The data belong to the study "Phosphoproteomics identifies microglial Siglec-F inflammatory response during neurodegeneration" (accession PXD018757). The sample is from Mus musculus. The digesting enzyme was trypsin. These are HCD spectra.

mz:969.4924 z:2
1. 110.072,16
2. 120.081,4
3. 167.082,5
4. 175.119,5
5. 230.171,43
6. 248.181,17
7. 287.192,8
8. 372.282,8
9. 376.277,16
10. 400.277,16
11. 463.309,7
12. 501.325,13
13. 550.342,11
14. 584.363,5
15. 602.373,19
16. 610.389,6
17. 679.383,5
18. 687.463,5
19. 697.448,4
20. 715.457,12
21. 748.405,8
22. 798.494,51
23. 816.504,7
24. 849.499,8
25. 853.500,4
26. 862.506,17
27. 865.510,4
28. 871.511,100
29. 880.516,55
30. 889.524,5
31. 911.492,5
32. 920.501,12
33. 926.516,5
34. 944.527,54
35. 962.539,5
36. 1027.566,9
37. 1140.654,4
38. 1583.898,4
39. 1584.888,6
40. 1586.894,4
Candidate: [+229.1629]-GLTTLT[+79.9663]PVS[+79.9663]ESSK[+229.1629]
Match confidence: 0.99
Elemental formula: C72[13C]8H140N16[15N]2O32P2; Theoretical neutral mass: 1936.9565 Da; Mass error: +7.1 ppm; Intensity explained: 50%; Source protein: Sodium- and chloride-dependent creatine transporter 1 (Slc6a8, Q8VBW1); Protein's organism: Mus musculus; Residues whose order the peaks leave open: T6-S9
Peak annotations:
230.171	cleaved tag
287.192	b1
372.282	a2
376.277	y1
400.277	b2
463.309	y2
501.325	b3
550.342	y3
584.363	b4-H2O
602.373	b4
679.383	y4
687.463	a5
697.448	b5-H2O
715.457	b5
748.405	y5-H3PO4
798.494	b6-H3PO4
920.501	p-H3PO4 2+
944.527	y7-H3PO4